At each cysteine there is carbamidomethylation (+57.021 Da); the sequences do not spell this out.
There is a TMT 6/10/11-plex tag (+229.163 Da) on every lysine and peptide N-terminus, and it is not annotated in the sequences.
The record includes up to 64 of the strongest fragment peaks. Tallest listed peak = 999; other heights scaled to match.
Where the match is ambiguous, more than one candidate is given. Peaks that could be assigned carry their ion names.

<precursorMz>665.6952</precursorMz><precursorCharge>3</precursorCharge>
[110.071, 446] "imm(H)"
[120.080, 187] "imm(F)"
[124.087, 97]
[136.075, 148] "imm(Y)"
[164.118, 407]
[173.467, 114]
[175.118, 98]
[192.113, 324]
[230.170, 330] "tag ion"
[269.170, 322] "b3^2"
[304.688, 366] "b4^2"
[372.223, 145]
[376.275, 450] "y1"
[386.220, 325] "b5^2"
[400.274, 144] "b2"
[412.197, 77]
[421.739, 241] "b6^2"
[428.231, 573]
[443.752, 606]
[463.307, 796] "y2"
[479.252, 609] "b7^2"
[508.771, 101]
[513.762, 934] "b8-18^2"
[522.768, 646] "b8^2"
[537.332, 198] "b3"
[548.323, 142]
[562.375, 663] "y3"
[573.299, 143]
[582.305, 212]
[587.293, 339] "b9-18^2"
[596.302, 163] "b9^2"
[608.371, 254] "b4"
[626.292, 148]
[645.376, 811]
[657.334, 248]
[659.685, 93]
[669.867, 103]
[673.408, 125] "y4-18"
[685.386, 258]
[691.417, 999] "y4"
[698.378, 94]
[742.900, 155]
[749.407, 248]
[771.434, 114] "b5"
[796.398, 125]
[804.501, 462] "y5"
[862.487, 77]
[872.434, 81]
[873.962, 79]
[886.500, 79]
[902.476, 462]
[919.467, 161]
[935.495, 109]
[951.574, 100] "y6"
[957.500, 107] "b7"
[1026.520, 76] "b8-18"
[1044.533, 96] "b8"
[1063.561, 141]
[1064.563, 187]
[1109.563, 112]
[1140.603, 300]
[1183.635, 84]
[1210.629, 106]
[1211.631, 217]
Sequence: AVHAYADSFIEVSK
ID confidence: 0.90
Modifications: only the fixed ones; Formula: C86[13C]8H145N19[15N]2O26; Calculated monoisotopic mass: 1994.0879 Da; Matched intensity: 56%; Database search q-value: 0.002; Source protein: Glucoamylase (CTHT_0020730, G0S3E5); Residues whose order the peaks leave open: A1-V2

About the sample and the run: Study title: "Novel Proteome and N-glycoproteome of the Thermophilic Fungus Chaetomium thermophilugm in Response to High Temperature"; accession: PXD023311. The origin of the sample is Thermochaetoides thermophila. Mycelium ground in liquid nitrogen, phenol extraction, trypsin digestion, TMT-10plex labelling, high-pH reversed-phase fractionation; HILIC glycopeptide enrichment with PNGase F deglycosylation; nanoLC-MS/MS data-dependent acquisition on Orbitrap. The sample: strain: CGMCC 3.17990; material: mycelium; medium: CCM medium; time: 3 days growth; temperature: 30, 50 and 55 °C mixed in one TMT set; fraction: 4. Protease for the digest: trypsin. Mass spectrometer Q Exactive Plus, fragmentation HCD.